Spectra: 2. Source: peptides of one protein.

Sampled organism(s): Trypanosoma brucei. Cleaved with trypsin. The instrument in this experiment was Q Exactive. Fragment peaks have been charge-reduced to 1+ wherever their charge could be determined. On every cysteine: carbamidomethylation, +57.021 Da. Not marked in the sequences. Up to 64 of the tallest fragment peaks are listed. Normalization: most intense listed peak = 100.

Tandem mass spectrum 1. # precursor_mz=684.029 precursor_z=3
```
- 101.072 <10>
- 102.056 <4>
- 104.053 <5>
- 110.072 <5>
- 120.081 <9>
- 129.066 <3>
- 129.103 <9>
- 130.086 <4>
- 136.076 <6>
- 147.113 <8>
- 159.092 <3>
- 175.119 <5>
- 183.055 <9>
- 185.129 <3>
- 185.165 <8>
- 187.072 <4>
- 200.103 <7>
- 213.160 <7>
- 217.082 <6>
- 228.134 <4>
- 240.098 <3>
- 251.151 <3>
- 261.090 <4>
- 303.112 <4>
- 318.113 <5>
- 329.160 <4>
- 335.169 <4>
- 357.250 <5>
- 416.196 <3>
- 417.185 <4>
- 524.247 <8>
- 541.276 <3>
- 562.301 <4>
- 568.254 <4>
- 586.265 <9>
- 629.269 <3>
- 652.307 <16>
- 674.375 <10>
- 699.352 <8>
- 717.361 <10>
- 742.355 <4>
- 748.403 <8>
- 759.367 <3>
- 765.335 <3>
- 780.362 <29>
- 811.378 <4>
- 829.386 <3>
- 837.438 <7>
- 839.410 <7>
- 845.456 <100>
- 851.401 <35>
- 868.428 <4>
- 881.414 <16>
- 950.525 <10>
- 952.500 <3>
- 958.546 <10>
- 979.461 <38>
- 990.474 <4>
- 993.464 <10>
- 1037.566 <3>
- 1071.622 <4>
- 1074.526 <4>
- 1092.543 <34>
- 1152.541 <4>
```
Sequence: HLGSEQQAQLLPSVCAAIK (prob. 99%)
Explained peaks:
845.456 y_8
979.461 b_9
851.401 b_8
1092.543 b_10
780.362 b_7
652.307 b_6
958.546 y_9
101.072 imm(Q)
129.103 y_1-18
586.265 int. PSVCAA
748.403 y_7
147.113 y_1
524.247 b_5
200.103 int. QA
217.082 int. SE
110.072 imm(H)
130.086 y_1-17
562.301 y_5
303.112 int. CAA
102.056 imm(E)
1071.622 y_10
1074.526 b_10-18
185.129 int. AI
251.151 b_2
416.196 int. CAAI

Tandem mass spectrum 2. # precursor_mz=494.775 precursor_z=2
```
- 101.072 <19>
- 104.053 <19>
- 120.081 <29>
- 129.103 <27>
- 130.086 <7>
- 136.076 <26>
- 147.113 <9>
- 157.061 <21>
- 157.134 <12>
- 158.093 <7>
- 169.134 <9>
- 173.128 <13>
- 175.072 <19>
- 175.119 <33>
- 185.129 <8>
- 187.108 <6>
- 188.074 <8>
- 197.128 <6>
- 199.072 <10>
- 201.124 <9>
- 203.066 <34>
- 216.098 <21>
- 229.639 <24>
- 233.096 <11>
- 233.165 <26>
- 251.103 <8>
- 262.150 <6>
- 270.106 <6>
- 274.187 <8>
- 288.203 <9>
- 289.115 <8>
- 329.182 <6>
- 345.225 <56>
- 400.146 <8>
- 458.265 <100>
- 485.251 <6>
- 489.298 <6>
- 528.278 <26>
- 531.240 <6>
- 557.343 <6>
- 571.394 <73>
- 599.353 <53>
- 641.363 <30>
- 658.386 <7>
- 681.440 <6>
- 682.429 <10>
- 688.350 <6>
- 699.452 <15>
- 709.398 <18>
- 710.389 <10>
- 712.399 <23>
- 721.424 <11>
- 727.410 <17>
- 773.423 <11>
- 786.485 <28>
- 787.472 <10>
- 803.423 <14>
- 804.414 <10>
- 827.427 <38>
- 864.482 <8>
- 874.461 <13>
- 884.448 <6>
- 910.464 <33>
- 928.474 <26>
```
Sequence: SDSQLIGLR (prob. 99%)
Explained peaks:
571.394 y_5
345.225 y_3
203.066 b_2
175.119 y_1
786.485 y_7
101.072 imm(Q)
175.072 a_2
699.452 y_6
682.429 y_6-17
288.203 y_2
400.146 b_4-18
158.093 y_1-17
531.240 b_5
329.182 int. SQL

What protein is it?
SET domain-containing protein (Tb09.211.1620, Q38DZ4).

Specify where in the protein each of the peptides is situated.
HLGSEQQAQLLPSVCAAIK (245-263), SDSQLIGLR (1008-1016).

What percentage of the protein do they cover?
Covered: 28 of 1449 residues = 2%.